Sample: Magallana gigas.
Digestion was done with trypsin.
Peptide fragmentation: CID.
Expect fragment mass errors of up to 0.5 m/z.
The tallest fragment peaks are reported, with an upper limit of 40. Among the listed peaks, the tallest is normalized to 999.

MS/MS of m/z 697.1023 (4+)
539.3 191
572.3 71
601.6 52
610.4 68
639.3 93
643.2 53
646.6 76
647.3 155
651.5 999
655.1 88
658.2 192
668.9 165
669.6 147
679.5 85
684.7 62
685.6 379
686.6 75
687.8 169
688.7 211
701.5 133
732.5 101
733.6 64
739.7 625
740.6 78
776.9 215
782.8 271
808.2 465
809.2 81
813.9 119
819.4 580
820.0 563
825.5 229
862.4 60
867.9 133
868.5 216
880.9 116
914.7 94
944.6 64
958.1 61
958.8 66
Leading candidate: LAKQEDWSNVHYLTRPDLSQQEK (0.99)
PTMs: none; Calculated mass: 2784.3831 Da; Explained intensity: 32%; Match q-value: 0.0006; Neutral mass: 2784.380 Da
What each peak is:
639.3 y16+++
647.3 b16+++
655.1 b11++
658.2 y11++
685.6 b17+++ or b6
732.5 y6
739.7 y12++ or y18+++
808.2 y13++
867.9 y21+++
914.7 y15++
944.6 y8
958.1 y16++